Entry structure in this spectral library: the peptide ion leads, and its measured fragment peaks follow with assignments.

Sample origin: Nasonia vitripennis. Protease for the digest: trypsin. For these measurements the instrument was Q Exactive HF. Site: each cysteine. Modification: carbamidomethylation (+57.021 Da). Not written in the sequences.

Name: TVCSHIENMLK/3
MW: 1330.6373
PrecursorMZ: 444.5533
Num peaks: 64
101.071 11
104.053 11 immonium M
110.071 11 immonium H
120.081 15
128.107 5
129.102 36 y1-H2O
130.086 14 y1-NH3
131.081 4
136.076 7
143.118 30
147.113 26 y1
155.118 7
171.113 11
173.128 100 a2
175.119 16
187.107 2
187.144 7
197.128 5
201.087 3
201.123 14 b2
215.138 4
217.136 15 int(ML-CO)
229.119 2
245.130 5 int(ML)
255.112 5
260.195 8 y2
288.201 3
341.017 4
355.068 4
359.028 30
360.158 7
367.118 2 int(CSH-H2O)
385.128 7 int(CSH)
416.224 13
418.203 6
442.737 15 y7 2+
454.303 13
486.254 8 y8 2+
487.765 4
498.214 3 int(CSHI)
505.279 5 y4
516.314 7
517.271 5
529.311 5
557.260 4 y9-H2O 2+
557.752 6 y9-NH3 2+
559.317 6
566.267 33 y9 2+
615.800 6 y10 2+
616.306 9 y5-H2O
617.364 3
634.326 11 y5
644.332 11
645.348 10
676.356 5
716.393 24
727.373 2
741.299 9
747.404 10 y6
757.427 4
758.452 7
872.343 9
884.461 5 y7
971.498 3 y8
Probability correct: 0.99

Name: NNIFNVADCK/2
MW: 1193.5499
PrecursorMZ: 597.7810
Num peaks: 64
84.045 7
84.081 19 immonium K-NH3
86.097 100 immonium L/I
87.056 11 a1
88.040 7 immonium D
101.071 8
102.055 8
110.071 15
120.081 24 immonium F
129.102 42 y1-H2O
130.086 12 y1-NH3
136.076 43
143.118 6
147.113 20 y1
171.112 5
175.119 14
184.072 9
197.128 6
199.180 47
200.139 5
201.124 16
212.066 14 b2-NH3
215.139 9
227.175 21
229.094 52 b2
229.119 14
233.165 7
239.113 5
240.098 5
242.151 9
243.132 5
246.127 7
257.124 5
274.123 8
286.139 13 int(VAD)
297.155 5
307.143 24 y2
325.149 6 b3-NH3
342.173 15 b3
357.216 8
359.202 6
422.169 9 y3
435.198 5
484.273 7
493.207 14 y4
540.797 7
569.358 21
588.830 5
592.272 9 y5
609.297 7
610.301 8
626.364 11
706.318 13 y6
708.369 8
709.371 12
761.415 8
807.433 6
808.437 13
838.471 12
853.387 28 y7
949.491 6
953.506 5
966.470 8 y8
967.505 20
Probability correct: 0.99

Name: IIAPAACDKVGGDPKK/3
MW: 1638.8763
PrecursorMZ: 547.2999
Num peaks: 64
129.102 36 y1-H2O
130.087 7 y1-NH3
141.102 11 int(AP-CO)
147.112 14 y1
158.092 3
169.097 13 int(AP)
173.128 9
183.149 4
185.165 10
189.087 16
195.088 16
199.159 3
199.180 100 a2
201.123 11
217.082 14
226.155 26 int(PK)
227.176 57 b2
240.135 9 int(APA)
272.122 4
275.206 4 y2
298.212 11 b3
310.186 11
360.709 7
365.702 4
372.260 82 y3
410.246 8
477.233 11
486.217 11
578.277 16
587.799 4 y11 2+
601.329 11 y6
611.835 4
612.338 4
623.317 8 y12 2+
634.307 3
643.295 4
647.368 4
671.842 37 y13 2+
676.362 7
679.326 44
700.403 8 y7
707.362 50 y14 2+
711.875 17
730.398 3
732.296 3
748.391 4
763.898 7 y15 2+
774.406 3
792.409 27
803.332 9
813.396 4
815.443 3
828.496 4 y8
847.469 4
891.471 4
952.493 9
953.481 3
971.424 27
992.525 8
1042.462 39
1103.559 4 y10
1104.560 4 y10 isotope
1174.573 7 y11
1245.617 7 y12
Probability correct: 0.99

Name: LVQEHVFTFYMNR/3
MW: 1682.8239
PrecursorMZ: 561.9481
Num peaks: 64
120.081 63 immonium F
129.102 36
130.086 13
136.075 43 immonium Y
147.112 17
175.118 21 y1
185.164 100 a2
187.144 8
201.122 19
209.139 7 int(HV-CO)
212.103 4
213.085 4
213.159 27 b2
215.138 4
221.127 7
229.117 8
233.164 9
237.134 12 int(HV)
240.097 4
243.133 4
249.096 6 int(EH-H2O)
267.109 10 int(EH)
272.134 6 y2-NH3
289.160 10 y2
302.461 4
377.155 10 int(QEH-H2O)
378.139 18
395.166 10 int(QEH)
420.201 30 y3
439.715 33
449.212 8
477.208 9
478.219 4
494.234 10 int(VQEH)
546.276 9
583.262 48 y4
593.304 4
607.316 11 b5
607.790 10 y9 2+
608.291 11 y9 2+ isotope
633.357 6
666.331 7
675.324 14
706.381 9 b6
716.840 10
718.336 6
718.825 8
724.336 4
727.335 24 y11-H2O 2+
730.334 31 y5
735.322 8
735.829 8
748.841 7
781.376 7
785.875 10 y12 2+
786.376 14 y12 2+ isotope
831.380 37 y6
861.479 6
878.418 17
936.486 8 b8-H2O
954.507 7 b8
978.447 66 y7
1077.516 25 y8
1214.565 12 y9
Probability correct: 0.99

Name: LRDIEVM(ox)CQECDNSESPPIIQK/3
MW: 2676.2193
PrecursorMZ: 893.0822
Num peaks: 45
204.085 4
215.907 5
218.243 3
240.133 3
242.149 5 int(IQ)
257.159 9 y2-H2O
258.144 15 y2-NH3
275.170 18 y2
289.096 3 int(CQ)
302.502 5
308.195 12 int(PPI)
348.224 6 y6 2+
385.221 5 b3
388.253 25 y3
421.279 11 int(PPII)
498.302 14 b4
565.176 3 int(M(ox)CQE)
598.389 16 y5
627.346 37 b5
695.443 100 y6
698.420 6 a6
726.416 47 b6
727.410 17
782.475 42 y7
804.717 3
809.445 4 b7-CH4SO
858.401 11
873.447 44 b7
911.514 16 y8
998.551 21 y9
1033.479 13 b8
1112.593 6 y10
1161.535 11 b9
1162.519 10
1226.553 5
1227.607 16 y11
1290.576 17 b10
1338.542 15
1370.614 4 y12-NH3
1387.637 14 y12
1516.687 4 y13
1565.629 4 b12
1966.776 4
1982.804 5 b16
2574.146 4
Probability correct: 0.99